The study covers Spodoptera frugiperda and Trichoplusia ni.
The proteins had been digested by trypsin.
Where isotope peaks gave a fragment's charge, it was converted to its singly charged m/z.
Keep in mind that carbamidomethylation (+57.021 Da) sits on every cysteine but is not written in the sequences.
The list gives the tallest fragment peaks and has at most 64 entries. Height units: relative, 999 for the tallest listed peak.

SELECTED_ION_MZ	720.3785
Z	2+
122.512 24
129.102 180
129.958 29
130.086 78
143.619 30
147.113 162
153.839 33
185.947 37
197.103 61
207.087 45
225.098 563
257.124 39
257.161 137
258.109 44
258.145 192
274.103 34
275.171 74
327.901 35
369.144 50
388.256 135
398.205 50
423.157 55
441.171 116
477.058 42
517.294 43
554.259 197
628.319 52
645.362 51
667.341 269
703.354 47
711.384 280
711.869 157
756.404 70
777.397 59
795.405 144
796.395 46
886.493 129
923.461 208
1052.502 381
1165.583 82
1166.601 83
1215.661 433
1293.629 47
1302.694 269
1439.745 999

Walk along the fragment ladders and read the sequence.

From precursor m/z 720.3785 and charge 2+, the neutral mass comes to 1438.742 Da.

Series: y; read from: C-terminus; start: water plus a proton (19.018):
y1 147.113: +128.095 = K
y2 275.171: +128.058 = Q
y3 388.256: +113.085 = L/I
y4 517.294: +129.038 = E
y5 645.362: +128.068 = Q
y7 886.493: +241.131 = perhaps L/I + Q (order unknown)
y 1215.661: +329.168 = a stretch of undetermined residues
y 1302.694: +87.033 = S
From the last y ion up to MH+: 137.06 = H

Series: b; read from: N-terminus; start: a proton (1.007):
b2 225.098: +224.091 = perhaps H + S (order unknown)
b4 441.171: +216.073 = perhaps D + T, or E + S (order unknown)
b5 554.259: +113.088 = L/I
b6 667.341: +113.082 = L/I
b7 795.405: +128.064 = Q
b8 923.461: +128.056 = Q
b9 1052.502: +129.041 = E
b10 1165.583: +113.081 = L/I
b11 1293.629: +128.046 = Q
From the last b ion to the whole peptide (MH+, less water): 128.11 = K

Putting the steps together: HS{216.073}LLQQELQK. This is not a full sequence. Leu and Ile weigh the same, so both are written L.

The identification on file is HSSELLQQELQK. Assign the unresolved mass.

Gap 216.073 -> SE (216.075)
The peptide's calculated mass is 1438.742 Da.

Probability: 0.99
Peak annotations: 147.113 (y1), 275.171 (y2), 388.256 (y3), 517.294 (y4), 645.362 (y5), 886.493 (y7), 1215.661 (y10), 1302.694 (y11), 225.098 (b2), 441.171 (b4), 554.259 (b5), 667.341 (b6), 795.405 (b7), 398.205 (b7²⁺), 923.461 (b8), 1052.502 (b9), 1165.583 (b10), 1293.629 (b11), 129.102 (y1-H2O), 130.086 (y1-NH3), 257.161 (y2-H2O), 258.145 (y2-NH3), 207.087 (b2-H2O), 423.157 (b4-H2O), 777.397 (b7-H2O), 197.103 (a2), 711.384 (precursor-H2O²⁺), 711.869 (precursor-NH3²⁺), 1439.745 (precursor), 257.124 (internal-QQ), 258.109 (internal-QE)